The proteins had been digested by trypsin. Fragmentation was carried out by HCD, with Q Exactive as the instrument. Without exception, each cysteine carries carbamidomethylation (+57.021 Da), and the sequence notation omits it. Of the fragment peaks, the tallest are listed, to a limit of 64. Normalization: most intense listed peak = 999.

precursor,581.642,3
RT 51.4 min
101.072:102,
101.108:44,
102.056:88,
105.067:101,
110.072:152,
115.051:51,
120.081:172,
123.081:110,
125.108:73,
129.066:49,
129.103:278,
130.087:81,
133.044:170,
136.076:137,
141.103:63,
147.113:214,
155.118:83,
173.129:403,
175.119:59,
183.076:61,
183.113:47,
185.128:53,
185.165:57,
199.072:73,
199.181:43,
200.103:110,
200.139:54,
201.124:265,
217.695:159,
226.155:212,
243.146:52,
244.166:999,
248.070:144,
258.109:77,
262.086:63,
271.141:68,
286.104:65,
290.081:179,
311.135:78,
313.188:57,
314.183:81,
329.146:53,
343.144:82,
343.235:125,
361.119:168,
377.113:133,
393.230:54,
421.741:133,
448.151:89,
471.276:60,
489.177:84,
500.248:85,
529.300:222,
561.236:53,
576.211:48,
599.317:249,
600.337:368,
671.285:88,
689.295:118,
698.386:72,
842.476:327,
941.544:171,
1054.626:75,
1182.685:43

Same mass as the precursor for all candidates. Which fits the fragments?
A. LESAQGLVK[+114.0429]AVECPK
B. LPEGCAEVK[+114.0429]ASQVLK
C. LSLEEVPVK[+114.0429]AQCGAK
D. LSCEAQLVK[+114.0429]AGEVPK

Final answer: D, LSCEAQLVK[+114.0429]AGEVPK. The b and y ions that match come to 2 for A, 2 for B, 2 for C and 14 for D.

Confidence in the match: 99%
Fragment annotation:
imm. Q	101.072
imm. K	101.108
imm. E	102.056
int AG	129.066
y1-H2O	129.103
y1-NH3	130.087
imm. C(cam)	133.044
y1	147.113
a2	173.129
b2-H2O	183.113
int AQ	200.103
b2	201.124
y2-H2O	226.155
y2	244.166
int SC	248.070
int AGE	258.109
int CE-CO	262.086
int CE	290.081
int EAQ-H2O	311.135
int AQL	313.188
int K[+114.0429]A	314.183
int EAQ	329.146
b3-H2O	343.144
y3	343.235
int CEA	361.119
int SCE	377.113
y7++	421.741
int SCEA	448.151
y8++	471.276
int CEAQ	489.177
int K[+114.0429]AGE	500.248
y5	529.300
b5	561.236
y6	600.337
b6-H2O	671.285
b6	689.295
y7	842.476
y8	941.544
y9	1054.626
y10	1182.685